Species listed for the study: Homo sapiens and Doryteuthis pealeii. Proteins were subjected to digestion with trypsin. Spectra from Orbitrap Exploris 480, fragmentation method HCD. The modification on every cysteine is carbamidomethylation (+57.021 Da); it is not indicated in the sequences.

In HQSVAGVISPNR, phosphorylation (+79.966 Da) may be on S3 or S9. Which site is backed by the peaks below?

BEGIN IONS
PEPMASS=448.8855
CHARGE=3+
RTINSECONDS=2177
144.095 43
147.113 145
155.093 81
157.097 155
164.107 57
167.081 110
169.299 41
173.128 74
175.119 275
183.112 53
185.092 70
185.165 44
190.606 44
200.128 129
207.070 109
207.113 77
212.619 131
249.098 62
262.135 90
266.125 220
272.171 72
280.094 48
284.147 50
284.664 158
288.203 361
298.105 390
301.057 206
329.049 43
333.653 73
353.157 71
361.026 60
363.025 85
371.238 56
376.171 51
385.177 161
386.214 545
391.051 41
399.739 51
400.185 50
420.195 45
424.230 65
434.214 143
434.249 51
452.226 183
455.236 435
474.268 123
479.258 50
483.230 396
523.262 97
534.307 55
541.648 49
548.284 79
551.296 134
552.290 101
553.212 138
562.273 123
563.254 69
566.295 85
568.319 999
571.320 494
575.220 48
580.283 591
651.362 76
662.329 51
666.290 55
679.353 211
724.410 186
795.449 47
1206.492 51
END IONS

With the modification at S9, the peptide reads HQSVAGVIS(+79.97)PNR. Placement on S9 fits b4 at 452.226, b6 at 580.283 and b7 at 679.353; placement on S3 does not.

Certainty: high
Labelled peaks: 175.119: y1, 386.214: y3, 553.212: y4, 666.290: y5, 333.653: y5^2+, 266.125: b2, 353.157: b3, 452.226: b4, 523.262: b5, 262.135: b5^2+, 580.283: b6, 679.353: b7, 455.236: y4-H3PO4, 568.319: y5-H3PO4, 284.664: y5-H3PO4^2+, 724.410: y7-H3PO4, 795.449: y8-H3PO4, 249.098: b2-NH3, 434.214: b4-H2O, 562.273: b6-H2O, 563.254: b6-NH3, 662.329: b7-NH3, 424.230: a4, 552.290: a6, 651.362: a7, 157.097: int(GV)